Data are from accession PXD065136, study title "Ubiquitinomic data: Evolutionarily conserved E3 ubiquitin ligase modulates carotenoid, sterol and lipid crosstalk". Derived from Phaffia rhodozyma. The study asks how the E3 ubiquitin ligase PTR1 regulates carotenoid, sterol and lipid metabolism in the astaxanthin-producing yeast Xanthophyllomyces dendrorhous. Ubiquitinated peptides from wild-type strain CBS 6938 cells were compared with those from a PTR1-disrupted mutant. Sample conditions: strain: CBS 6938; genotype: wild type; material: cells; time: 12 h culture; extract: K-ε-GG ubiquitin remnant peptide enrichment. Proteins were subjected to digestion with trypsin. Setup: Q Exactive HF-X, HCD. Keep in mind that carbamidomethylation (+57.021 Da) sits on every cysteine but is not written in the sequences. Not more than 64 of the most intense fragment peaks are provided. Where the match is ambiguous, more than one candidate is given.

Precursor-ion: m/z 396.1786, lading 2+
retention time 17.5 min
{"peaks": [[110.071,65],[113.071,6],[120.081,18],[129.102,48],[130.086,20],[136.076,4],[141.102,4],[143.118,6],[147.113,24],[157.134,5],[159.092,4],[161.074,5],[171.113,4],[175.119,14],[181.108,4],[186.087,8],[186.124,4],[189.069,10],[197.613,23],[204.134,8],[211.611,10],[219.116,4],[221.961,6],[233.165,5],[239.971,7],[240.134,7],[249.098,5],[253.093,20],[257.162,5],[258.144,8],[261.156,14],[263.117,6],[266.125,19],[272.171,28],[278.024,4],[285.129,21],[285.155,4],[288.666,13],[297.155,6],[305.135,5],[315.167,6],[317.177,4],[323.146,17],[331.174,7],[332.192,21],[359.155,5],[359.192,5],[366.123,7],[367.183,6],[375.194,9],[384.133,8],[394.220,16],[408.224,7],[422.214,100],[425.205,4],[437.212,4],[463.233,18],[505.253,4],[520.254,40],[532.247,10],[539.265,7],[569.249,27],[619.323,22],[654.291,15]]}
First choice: HDMFGGK (confidence 0.99)
Chemical formula: C34H50N10O10S
Precursor mass error: -0.7 ppm
Share of listed intensity explained: 31%
Bond coverage: 6 of 6
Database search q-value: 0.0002
From protein: RRM motif-containing protein (A0A0F7SRT3)
Taxon: Phaffia rhodozyma
Marked peaks: immonium H = 110.07, y1-H2O = 129.10, y1 = 147.11, b2 = 253.09, y1-NH3 = 130.09, immonium F = 120.08, y6 = 654.29, y3 = 261.16, b3 = 384.13, y2 = 204.13, y5 = 539.27, y4 = 408.22, b3-H2O = 366.12, y2-H2O = 186.12